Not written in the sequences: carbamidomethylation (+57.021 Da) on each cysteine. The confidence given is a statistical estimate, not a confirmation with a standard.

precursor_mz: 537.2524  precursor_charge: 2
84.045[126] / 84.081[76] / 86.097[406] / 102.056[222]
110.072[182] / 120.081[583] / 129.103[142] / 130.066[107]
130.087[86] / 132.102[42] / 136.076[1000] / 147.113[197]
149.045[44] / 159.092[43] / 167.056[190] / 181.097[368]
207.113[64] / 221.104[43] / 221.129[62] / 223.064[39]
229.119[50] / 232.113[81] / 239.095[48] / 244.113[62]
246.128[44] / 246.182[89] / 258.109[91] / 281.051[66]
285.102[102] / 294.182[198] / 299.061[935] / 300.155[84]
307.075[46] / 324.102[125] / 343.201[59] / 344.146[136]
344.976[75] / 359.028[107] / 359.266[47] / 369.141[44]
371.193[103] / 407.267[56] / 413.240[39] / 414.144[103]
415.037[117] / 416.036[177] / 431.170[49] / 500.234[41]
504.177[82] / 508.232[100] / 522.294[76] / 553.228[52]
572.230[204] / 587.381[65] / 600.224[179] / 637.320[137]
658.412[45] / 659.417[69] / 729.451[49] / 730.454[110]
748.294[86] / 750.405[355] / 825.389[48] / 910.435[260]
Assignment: YCLDDIFK - 99%
Elemental formula: C49H72N10O15S
Explained intensity: 43%
Cleavages seen: 7 of 7
Measured neutral mass: 1072.490 Da
Labelled peaks: imm. K-NH3 (84.081), imm. L/I (86.097), imm. F (120.081), y1-H2O (129.103), y1-NH3 (130.087), imm. Y (136.076), y1 (147.113), y2 (294.182), b2 (324.102), int LDD (344.146), y3 (407.267), int CLDD (504.177), y4 (522.294), y5 (637.320), y6 (750.405), y7 (910.435)

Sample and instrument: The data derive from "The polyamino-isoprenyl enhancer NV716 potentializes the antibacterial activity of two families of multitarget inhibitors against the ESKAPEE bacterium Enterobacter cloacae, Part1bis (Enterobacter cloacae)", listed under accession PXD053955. The sample was taken from Enterobacter cloacae. Experimental condition: strain: ATCC 23355; material: cell lysate; extract: streptavidin enrichment of click-labelled proteins. Proteins were proteolysed with trypsin. MS used: Q Exactive Plus. The software merged each recognised isotope cluster into one peak at charge 1.